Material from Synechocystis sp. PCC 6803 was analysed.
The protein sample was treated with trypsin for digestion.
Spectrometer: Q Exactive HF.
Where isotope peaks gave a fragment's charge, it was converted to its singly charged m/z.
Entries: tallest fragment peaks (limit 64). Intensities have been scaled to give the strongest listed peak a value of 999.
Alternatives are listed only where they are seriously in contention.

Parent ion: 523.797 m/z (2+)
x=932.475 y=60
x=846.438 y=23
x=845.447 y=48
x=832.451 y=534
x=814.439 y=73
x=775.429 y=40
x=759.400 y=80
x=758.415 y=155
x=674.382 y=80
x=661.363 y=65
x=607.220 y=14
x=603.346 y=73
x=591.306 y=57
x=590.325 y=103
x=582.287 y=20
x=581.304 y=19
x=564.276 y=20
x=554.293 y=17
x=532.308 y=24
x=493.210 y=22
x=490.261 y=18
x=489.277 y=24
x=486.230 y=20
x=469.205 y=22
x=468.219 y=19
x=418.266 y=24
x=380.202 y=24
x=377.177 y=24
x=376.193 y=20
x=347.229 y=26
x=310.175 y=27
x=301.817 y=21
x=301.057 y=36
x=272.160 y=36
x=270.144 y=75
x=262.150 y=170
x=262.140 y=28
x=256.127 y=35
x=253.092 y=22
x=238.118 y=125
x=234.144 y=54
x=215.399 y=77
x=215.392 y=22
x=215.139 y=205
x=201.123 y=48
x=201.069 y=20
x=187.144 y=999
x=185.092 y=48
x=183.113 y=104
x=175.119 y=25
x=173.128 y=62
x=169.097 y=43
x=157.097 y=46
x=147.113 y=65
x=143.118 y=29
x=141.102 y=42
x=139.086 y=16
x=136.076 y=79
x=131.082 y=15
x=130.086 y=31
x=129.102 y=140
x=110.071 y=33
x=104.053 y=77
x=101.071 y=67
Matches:
#1 TLGTAANAISK (prob. 99%)
Modified residues: none; Intensity explained: 56%; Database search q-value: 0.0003; Species: Synechocystis sp.; Neutral mass: 1045.579 Da
Identified fragments: {"187.144": "a2", "832.451": "y9", "215.139": "b2", "129.102": "y1-H2O", "183.113": "int(IS-H2O)", "674.382": "y7", "603.346": "y6", "814.439": "y9-H2O", "147.113": "y1", "173.128": "int(IS-CO)", "234.144": "y2", "201.123": "int(IS)", "775.429": "y8", "272.160": "b3", "130.086": "y1-NH3", "347.229": "y3", "418.266": "y4", "532.308": "y5"}